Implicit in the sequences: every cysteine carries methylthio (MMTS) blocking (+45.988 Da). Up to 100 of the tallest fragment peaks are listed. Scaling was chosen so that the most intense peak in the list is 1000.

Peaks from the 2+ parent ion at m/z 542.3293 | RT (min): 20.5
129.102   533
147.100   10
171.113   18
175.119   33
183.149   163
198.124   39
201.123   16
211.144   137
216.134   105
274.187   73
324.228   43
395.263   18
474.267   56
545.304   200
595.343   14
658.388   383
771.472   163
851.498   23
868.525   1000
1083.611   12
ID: SKPLLAAEVR, probability 0.99
Elemental formula: C48H86N14O14 | Calculated mass: 1082.6448 Da | Explained intensity: 81% | Bond coverage: 7 of 9 | Observed mass: 1082.644 Da | Specificity: one end was not made by the enzyme
Labelled peaks:
y1	175.12
int. PL-CO	183.15
b2-H2O	198.12
int. PL	211.14
b2	216.13
y2	274.19
int. PLL	324.23
int. PLLA	395.26
y4	474.27
y5	545.30
int. PLLAAE	595.34
y6	658.39
y7	771.47
y8-NH3	851.50
y8	868.53

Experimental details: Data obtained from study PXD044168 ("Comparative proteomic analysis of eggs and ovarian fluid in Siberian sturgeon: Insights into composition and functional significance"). Material from Acipenser baerii was analysed. Enzyme used for proteolysis: trypsin. Instrument: Orbitrap Exploris 480.